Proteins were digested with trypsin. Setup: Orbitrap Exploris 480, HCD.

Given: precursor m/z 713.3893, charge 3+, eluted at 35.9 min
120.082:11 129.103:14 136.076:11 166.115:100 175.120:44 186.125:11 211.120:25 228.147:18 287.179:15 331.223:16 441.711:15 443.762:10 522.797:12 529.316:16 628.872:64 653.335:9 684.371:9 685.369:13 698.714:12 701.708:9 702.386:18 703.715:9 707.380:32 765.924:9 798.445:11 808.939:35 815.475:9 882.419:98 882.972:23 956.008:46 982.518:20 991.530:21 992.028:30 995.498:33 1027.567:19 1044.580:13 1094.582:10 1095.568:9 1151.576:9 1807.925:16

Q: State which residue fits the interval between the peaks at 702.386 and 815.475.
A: gap=113.089; residue=leucine or isoleucine (L/I); residue mass=113.084

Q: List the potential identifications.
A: ARFFSASDIVGTAIEIERR, probability 0.99

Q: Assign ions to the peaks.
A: {"imm. F": 120.08, "y2^2": 166.12, "y1": 175.12, "b2-NH3": 211.12, "b2": 228.15, "y4^2": 287.18, "y2": 331.22, "b8^2": 441.71, "y7^2": 443.76, "y9^2": 522.80, "y11^2": 628.87, "b13-H2O^2": 653.34, "y5-H2O": 684.37, "y5-NH3": 685.37, "y5": 702.39, "prec-H2O^3": 707.38, "y6-NH3": 798.45, "y15^2": 808.94, "y6": 815.48, "b8": 882.42, "y17^2": 956.01, "b18^2": 982.52, "b9": 995.50, "y9-NH3": 1027.57, "y9": 1044.58, "b10": 1094.58, "b11": 1151.58, "b17": 1807.93}

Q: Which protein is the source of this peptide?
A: Rubrerythrin (C3Y92_00590, A0A4P6HGD8, Solidesulfovibrio carbinolicus), residues 2 to 20.

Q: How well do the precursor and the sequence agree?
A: Since the calculated m/z is 713.3833, the error works out to +8.4 ppm.

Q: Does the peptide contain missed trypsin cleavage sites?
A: The chain stayed uncut after R2 and R18, which makes 2.